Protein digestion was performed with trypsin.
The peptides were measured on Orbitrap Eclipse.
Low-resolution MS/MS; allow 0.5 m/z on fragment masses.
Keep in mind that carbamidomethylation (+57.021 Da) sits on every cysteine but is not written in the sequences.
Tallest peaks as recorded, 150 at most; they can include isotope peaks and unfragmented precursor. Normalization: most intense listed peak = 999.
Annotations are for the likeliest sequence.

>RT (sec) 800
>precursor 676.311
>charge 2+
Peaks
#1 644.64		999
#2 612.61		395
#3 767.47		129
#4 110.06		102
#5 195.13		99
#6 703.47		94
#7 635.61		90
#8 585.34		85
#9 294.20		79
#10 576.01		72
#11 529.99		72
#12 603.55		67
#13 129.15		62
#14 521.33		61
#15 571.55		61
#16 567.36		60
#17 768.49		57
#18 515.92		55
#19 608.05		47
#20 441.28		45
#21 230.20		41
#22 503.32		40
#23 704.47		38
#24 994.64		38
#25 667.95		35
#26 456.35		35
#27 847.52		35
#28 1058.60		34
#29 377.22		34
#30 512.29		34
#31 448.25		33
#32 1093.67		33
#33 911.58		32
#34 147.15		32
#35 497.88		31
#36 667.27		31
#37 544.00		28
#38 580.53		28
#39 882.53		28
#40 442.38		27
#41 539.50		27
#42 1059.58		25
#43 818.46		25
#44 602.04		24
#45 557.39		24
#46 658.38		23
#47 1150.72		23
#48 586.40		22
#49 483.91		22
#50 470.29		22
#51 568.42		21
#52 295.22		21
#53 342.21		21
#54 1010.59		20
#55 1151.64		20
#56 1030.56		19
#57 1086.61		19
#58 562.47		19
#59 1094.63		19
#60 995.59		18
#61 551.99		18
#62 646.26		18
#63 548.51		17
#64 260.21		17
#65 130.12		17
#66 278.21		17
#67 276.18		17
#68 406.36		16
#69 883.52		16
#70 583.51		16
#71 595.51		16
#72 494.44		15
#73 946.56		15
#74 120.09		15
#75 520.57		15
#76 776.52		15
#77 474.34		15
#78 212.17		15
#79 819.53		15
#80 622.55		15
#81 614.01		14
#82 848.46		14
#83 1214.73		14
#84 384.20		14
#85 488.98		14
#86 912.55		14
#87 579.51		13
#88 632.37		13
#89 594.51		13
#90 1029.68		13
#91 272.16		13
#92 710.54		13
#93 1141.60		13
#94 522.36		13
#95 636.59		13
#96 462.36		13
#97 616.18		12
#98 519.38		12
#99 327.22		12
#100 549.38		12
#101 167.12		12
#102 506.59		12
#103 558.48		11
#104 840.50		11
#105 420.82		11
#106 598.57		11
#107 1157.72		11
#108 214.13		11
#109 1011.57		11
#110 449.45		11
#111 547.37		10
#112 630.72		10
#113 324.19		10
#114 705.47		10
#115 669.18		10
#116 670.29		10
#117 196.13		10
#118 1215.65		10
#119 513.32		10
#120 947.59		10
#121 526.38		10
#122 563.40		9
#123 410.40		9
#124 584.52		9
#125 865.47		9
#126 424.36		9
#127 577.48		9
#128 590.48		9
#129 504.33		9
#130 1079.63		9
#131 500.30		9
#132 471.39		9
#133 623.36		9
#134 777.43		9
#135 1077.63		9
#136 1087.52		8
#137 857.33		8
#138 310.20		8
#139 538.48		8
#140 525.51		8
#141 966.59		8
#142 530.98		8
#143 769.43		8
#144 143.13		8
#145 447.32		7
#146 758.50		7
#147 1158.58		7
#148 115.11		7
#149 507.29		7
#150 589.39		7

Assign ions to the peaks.
  767.47 y7
  195.13 b2
  585.34 b5
  294.20 y2
  129.15 y1-H2O
  567.36 b5-H2O
  768.49 y7 iso1
  441.28 y3
  1058.60 b10
  512.29 y4
  911.58 b9
  147.15 y1
  882.53 y8
  1059.58 b10 iso1
  557.39 a5
  586.40 b5 iso1
  470.29 b4
  342.21 b3
  1010.59 y9
  883.52 y8 iso1
  912.55 b9 iso1
  1011.57 y9 iso1
  513.32 y4 iso1
  471.39 b4 iso1

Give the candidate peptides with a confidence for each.
HGM[+15.9949]KDPSAAFM[+15.9949]K
Conf.: 99%